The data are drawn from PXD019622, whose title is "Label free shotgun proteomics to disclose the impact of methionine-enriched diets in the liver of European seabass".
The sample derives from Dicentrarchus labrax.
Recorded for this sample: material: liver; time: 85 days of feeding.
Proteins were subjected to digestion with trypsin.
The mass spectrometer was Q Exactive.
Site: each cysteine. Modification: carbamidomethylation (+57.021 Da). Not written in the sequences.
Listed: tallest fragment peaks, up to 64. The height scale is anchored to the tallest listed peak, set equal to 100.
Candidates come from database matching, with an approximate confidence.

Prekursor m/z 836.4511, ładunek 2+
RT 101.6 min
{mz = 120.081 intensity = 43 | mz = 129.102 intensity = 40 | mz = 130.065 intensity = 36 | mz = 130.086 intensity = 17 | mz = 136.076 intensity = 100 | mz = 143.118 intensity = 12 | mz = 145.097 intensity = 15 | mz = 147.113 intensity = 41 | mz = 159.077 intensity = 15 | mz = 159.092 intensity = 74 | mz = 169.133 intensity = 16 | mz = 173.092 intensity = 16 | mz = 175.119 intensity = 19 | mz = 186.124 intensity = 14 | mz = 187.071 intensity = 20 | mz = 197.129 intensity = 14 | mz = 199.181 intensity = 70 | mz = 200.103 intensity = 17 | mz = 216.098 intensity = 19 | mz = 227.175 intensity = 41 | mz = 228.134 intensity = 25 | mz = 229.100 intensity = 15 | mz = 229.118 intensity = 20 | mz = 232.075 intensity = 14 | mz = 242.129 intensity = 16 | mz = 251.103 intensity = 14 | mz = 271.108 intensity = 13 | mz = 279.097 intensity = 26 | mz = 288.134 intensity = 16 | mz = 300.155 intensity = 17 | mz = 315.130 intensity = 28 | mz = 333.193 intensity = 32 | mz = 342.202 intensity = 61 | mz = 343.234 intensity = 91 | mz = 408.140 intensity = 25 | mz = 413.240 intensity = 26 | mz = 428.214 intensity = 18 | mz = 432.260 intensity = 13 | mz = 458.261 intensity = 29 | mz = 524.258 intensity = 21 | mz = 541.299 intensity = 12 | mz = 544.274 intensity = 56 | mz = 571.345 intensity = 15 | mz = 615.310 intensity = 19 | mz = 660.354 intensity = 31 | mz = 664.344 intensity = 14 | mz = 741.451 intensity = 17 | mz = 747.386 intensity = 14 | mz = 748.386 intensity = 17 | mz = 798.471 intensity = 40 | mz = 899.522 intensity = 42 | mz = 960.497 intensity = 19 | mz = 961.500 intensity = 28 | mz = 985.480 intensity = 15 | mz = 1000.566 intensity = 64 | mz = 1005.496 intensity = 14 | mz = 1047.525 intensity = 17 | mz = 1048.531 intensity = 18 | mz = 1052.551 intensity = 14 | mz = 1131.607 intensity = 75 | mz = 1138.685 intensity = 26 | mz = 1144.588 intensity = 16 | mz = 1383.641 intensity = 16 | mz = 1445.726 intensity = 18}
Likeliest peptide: LLDAQMTTGGIIDPVK, 99%
Modified residues: none; Elemental formula: C73H126N18O24S; Calculated mass: 1670.8913 Da; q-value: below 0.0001; Taxon: Dicentrarchus labrax; Neutral mass: 1670.888 Da; Order taken from the database: G10-I11, P14-V15
Labelled peaks: y1-18 = 129.102 | y1-17 = 130.086 | y1 = 147.113 | a2 = 199.181 | internal-TGG = 216.098 | b2 = 227.175 | internal-GGI = 228.134 | internal-LDA = 300.155 | internal-DAQ = 315.130 | b3 = 342.202 | y3 = 343.234 | b4 = 413.240 | internal-LDAQ = 428.214 | y4 = 458.261 | b5 = 541.299 | y5 = 571.345 | y7 = 741.451 | y8 = 798.471 | y9 = 899.522 | y10 = 1000.566 | y11 = 1131.607 | y14 = 1445.726
Further peaks fit a co-eluting peptide: WTGDYSGGVSPMVWK, charge 2, m/z 835.38; its peaks: b2 = 288.134 | y2 = 333.193 | y3 = 432.260 | y5 = 660.354 | y6 = 747.386 | y9 = 960.497 | y10 = 1047.525